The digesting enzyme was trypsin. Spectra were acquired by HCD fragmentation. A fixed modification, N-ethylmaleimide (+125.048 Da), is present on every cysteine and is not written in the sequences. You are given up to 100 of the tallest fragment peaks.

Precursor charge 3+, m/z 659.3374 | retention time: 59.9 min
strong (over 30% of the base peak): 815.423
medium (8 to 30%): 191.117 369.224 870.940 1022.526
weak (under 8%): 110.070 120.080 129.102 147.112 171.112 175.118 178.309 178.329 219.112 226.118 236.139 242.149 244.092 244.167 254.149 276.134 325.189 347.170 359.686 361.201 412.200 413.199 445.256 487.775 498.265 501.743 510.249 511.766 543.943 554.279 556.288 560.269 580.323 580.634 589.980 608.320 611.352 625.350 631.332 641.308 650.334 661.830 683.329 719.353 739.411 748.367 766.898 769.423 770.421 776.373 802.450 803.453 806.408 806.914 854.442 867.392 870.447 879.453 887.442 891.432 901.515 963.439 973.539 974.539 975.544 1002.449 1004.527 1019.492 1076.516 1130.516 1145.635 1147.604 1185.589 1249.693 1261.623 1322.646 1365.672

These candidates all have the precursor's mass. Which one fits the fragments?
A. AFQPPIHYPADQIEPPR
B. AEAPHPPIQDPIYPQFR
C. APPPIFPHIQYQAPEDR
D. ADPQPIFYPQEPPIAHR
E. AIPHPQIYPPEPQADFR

Choice A (AFQPPIHYPADQIEPPR). b and y ions matched: 18 for A, 1 for B, 3 for C, 1 for D and 2 for E.

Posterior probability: 99%
Ions assigned: imm. H at 110.070 | imm. F at 120.080 | y1 at 175.118 | a2 at 191.117 | b2 at 219.112 | internal QP at 226.118 | internal QI at 242.149 | internal DQ at 244.092 | internal FQ at 276.134 | b3 at 347.170 | y6-H2O²⁺ at 361.201 | y3 at 369.224 | internal PPIH at 445.256 | y4 at 498.265 | y9²⁺ at 511.766 | internal PPIHY at 608.320 | y5 at 611.352 | y11²⁺ at 661.830 | b12²⁺ at 683.329 | y6 at 739.411 | y13²⁺ at 766.898 | y14-H2O²⁺ at 806.408 | y14-NH3²⁺ at 806.914 | y14²⁺ at 815.423 | y7 at 854.442 | y15-H2O²⁺ at 870.447 | y15-NH3²⁺ at 870.940 | y15²⁺ at 879.453 | y9-H2O at 1004.527 | y9 at 1022.526 | y10 at 1185.589 | y11 at 1322.646 | b12 at 1365.672